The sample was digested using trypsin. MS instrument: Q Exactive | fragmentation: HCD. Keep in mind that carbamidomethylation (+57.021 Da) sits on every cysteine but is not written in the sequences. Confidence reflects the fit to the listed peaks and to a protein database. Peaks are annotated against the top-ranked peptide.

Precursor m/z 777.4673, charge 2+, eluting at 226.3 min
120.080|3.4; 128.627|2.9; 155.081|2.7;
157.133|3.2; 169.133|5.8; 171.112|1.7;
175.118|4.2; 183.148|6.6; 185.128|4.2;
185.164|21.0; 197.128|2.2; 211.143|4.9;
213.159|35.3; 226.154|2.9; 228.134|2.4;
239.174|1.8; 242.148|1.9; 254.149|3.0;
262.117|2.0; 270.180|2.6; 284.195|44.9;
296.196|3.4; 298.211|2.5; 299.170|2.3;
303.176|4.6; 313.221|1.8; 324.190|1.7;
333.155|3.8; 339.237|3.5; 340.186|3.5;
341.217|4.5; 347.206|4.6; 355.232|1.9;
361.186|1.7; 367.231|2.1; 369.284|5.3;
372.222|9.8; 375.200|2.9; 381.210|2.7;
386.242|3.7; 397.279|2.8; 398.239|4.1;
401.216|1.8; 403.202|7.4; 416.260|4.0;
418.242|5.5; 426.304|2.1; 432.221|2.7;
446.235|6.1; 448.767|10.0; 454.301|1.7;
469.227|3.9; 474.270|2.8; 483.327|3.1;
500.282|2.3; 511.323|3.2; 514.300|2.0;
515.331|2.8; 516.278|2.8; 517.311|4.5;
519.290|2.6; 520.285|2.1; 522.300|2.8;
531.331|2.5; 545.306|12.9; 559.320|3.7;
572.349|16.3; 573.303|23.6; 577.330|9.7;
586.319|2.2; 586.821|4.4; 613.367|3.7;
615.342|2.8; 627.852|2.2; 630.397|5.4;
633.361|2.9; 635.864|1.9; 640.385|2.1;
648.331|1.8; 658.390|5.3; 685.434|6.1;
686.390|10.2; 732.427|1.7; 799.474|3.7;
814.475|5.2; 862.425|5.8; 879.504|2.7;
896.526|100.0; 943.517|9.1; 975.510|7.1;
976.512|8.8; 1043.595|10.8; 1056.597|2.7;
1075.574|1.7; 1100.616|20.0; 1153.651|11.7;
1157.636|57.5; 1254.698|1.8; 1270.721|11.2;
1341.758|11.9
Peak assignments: 175.118 = y1+; 403.202 = y3+; 573.303 = y5+; 686.390 = y6+; 799.474 = y7+; 896.526 = y8+; 448.767 = y8++; 1043.595 = y9+; 522.300 = y9++; 1100.616 = y10+; 1157.636 = y11+; 1270.721 = y12+; 635.864 = y12++; 1341.758 = y13+; 213.159 = b2+; 284.195 = b3+; 397.279 = b4+; 454.301 = b5+; 511.323 = b6+; 658.390 = b7+; 879.504 = y8-NH3+; 185.164 = a2+; 369.284 = a4+; 426.304 = a5+; 483.327 = a6+; 630.397 = a7+; 157.133 = LA-CO internal; 171.112 = LG internal; 183.148 = PL-CO internal; 185.128 = LA internal; 211.143 = PL internal; 228.134 = IN internal; 242.148 = ALG internal; 262.117 = GGF internal; 298.211 = LAL internal; 299.170 = ALGG internal; 355.232 = LALG internal; 375.200 = LGGF internal; 398.239 = IGIN internal; 120.080 = immonium F
Possible peptides:
- VLALGGFPLIGINNR: strong, 90%
Elemental formula: C72H120N20O18
Explained intensity: 64%
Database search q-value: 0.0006